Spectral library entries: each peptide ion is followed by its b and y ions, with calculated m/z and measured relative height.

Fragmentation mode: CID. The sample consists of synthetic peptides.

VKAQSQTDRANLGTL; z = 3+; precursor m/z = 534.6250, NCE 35
228.17=0.088 [b2]
233.15=0.042 [y2]
257.65=0.001 [b5 2+]
290.17=0.033 [y3]
299.21=0.012 [b3]
321.68=0.007 [b6 2+]
372.21=0.006 [b7 2+]
403.26=0.030 [y4]
427.27=0.011 [b4]
429.72=0.013 [b8 2+]
430.24=0.013 [y8 2+]
507.77=0.077 [b9 2+]
517.30=0.119 [y5]
543.29=0.021 [b10 2+]
588.30=0.017 [y11 2+]
588.34=0.017 [y6]
600.31=0.275 [b11 2+]
656.85=0.345 [b12 2+]
685.36=0.264 [b13 2+]
687.85=0.029 [y13 2+]
735.89=1.000 [b14 2+]
743.40=0.059 [b7]
744.44=0.015 [y7]
751.90=0.004 [y14 2+]
858.43=0.023 [b8]
859.46=0.012 [y8]
960.51=0.003 [y9]
1014.53=0.003 [b9]
1085.57=0.039 [b10]
1199.61=0.001 [b11]

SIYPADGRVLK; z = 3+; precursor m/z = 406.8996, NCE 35
147.11=0.008 [y1]
180.14=0.001 [y3 2+]
201.12=0.653 [b2]
258.19=0.001 [y4 2+]
260.20=0.002 [y2]
286.70=0.364 [y5 2+]
344.21=0.009 [y6 2+]
359.27=0.006 [y3]
364.19=0.147 [b3]
379.73=0.019 [y7 2+]
428.26=1.000 [y8 2+]
461.24=0.007 [b4]
480.25=0.003 [b9 2+]
515.37=0.003 [y4]
532.28=0.003 [b5]
536.79=0.015 [b10 2+]
566.33=0.035 [y10 2+]
572.39=0.022 [y5]
647.30=0.065 [b6]
687.41=0.006 [y6]
758.45=0.005 [y7]
855.50=0.001 [y8]
860.43=0.001 [b8]
959.49=0.001 [b9]

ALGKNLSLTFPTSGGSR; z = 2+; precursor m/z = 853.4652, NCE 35
242.15=0.002 [b3]
262.15=0.003 [y2]
319.17=0.010 [y3]
370.24=0.028 [b4]
376.19=0.031 [y4]
399.25=0.001 [b8 2+]
455.22=0.003 [y9 2+]
463.23=0.042 [y5]
484.29=0.065 [b5]
555.28=0.008 [y11 2+]
564.27=0.034 [y6]
597.37=0.191 [b6]
622.36=0.005 [b12 2+]
661.33=1.000 [y7]
684.40=0.101 [b7]
694.38=0.003 [b14 2+]
732.89=0.119 [y14 2+]
761.40=0.287 [y15 2+]
766.41=0.027 [b16 2+]
797.49=0.223 [b8]
808.39=0.539 [y8]
817.95=0.035 [y16 2+]
898.54=0.173 [b9]
909.44=0.699 [y9]
1022.53=0.389 [y10]
1045.60=0.614 [b10]
1109.56=0.799 [y11]
1142.66=0.016 [b11]
1222.64=0.330 [y12]
1243.70=0.019 [b12]
1330.74=0.029 [b13]
1336.69=0.503 [y13]
1387.76=0.011 [b14]
1444.78=0.010 [b15]
1464.78=0.003 [y14]
1521.80=0.013 [y15]
1531.81=0.012 [b16]